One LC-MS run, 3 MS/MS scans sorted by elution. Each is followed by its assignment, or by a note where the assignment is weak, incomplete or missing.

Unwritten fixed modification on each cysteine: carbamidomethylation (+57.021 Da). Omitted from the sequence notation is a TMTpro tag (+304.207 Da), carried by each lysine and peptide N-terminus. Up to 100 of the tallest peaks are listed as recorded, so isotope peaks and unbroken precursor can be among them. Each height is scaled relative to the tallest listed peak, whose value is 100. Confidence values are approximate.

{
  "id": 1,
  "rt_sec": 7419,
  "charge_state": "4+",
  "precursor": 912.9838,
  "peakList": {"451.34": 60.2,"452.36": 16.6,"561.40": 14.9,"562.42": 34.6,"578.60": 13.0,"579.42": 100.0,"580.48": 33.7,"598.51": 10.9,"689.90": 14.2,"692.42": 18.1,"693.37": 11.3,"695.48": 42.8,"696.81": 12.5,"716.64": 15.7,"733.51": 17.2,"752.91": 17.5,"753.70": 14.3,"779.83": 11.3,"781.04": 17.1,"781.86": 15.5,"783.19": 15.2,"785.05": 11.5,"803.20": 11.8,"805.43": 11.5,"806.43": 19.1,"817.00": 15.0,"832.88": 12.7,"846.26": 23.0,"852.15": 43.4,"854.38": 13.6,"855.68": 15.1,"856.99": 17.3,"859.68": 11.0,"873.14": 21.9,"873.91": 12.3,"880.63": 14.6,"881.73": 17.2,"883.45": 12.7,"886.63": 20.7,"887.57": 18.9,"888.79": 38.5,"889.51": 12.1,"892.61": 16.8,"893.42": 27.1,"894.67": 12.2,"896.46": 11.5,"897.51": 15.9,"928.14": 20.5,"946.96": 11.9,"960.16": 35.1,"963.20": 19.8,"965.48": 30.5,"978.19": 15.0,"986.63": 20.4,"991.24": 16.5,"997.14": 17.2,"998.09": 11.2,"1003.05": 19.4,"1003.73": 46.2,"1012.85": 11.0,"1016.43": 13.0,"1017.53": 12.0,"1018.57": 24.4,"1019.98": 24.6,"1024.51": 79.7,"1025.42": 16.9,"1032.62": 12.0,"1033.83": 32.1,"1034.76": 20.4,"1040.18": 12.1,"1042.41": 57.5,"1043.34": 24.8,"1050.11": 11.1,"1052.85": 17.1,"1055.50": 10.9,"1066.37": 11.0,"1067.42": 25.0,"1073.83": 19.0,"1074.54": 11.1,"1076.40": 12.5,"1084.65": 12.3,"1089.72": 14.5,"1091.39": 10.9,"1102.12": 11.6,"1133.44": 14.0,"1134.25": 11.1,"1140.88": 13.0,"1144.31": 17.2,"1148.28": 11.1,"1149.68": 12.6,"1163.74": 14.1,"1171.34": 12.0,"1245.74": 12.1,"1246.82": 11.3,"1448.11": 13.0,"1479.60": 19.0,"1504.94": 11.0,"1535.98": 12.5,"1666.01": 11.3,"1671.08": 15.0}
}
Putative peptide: not identified

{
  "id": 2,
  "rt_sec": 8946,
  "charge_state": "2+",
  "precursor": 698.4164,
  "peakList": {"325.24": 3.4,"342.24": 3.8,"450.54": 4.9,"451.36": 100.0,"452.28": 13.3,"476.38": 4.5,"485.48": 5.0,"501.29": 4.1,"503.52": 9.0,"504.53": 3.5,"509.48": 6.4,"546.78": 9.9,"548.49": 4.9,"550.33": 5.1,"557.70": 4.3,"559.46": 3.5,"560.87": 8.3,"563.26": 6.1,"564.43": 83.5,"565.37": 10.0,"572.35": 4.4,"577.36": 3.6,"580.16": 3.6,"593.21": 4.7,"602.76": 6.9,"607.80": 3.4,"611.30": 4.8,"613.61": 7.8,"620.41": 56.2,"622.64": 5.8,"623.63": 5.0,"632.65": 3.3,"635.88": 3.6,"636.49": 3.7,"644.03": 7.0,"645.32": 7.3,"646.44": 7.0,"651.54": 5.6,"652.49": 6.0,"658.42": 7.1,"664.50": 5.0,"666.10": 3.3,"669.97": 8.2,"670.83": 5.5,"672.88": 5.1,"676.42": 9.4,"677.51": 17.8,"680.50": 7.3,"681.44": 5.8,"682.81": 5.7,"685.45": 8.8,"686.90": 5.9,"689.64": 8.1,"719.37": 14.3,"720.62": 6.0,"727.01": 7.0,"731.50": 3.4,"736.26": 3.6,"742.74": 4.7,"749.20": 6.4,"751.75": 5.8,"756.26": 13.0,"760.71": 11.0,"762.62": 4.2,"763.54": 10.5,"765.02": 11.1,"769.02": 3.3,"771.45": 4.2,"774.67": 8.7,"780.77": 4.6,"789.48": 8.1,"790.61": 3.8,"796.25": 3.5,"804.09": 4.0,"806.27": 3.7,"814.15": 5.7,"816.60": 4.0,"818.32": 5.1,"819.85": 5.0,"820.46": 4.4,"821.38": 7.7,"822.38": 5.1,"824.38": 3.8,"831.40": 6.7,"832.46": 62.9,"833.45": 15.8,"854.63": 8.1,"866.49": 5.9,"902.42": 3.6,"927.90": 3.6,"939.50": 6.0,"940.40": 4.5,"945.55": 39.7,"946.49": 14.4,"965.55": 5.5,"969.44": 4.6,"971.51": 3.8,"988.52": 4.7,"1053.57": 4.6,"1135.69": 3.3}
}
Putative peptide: no reliable match

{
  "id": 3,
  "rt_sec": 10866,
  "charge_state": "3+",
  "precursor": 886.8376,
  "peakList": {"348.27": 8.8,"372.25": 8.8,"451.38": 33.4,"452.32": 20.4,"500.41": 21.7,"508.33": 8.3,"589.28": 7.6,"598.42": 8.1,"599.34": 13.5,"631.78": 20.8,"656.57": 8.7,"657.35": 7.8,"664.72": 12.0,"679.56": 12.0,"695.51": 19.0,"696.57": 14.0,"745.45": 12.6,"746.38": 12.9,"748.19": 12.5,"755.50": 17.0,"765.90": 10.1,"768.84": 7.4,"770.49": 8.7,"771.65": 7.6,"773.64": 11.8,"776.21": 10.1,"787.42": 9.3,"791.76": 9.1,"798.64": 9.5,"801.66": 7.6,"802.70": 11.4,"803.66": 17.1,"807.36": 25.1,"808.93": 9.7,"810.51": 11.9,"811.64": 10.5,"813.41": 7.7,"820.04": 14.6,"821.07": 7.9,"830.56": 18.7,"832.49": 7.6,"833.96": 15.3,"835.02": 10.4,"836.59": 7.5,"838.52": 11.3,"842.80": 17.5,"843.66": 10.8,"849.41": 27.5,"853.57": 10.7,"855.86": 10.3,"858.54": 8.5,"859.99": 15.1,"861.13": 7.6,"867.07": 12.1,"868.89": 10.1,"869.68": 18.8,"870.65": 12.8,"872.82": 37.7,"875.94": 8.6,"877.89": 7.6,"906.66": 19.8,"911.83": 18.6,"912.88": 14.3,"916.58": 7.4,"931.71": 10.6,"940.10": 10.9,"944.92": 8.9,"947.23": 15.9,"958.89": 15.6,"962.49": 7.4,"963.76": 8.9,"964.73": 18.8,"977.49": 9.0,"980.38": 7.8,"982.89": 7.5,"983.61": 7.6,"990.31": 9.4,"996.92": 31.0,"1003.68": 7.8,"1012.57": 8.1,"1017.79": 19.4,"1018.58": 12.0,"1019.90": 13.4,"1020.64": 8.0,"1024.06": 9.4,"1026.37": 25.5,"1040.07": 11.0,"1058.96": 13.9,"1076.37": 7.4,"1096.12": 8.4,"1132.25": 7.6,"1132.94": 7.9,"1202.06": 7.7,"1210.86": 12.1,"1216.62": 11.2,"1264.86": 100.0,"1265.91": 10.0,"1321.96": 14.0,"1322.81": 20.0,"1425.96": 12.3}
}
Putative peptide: no confident match

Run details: The sample was prepared from Homo sapiens. The study maps protein targets of stereochemically defined, alkyne-tagged tryptoline acrylamide electrophiles (stereoprobes) in human cancer cells. It combines protein-directed and cysteine-directed activity-based protein profiling of compound-treated cells. Each run appears to combine several compound treatments in one multiplexed sample. The sample: strain: Ramos; material: cells. Digested with trypsin. The peptide ions were fragmented by CID. Fragment masses are of low resolution, good to about 0.5 m/z.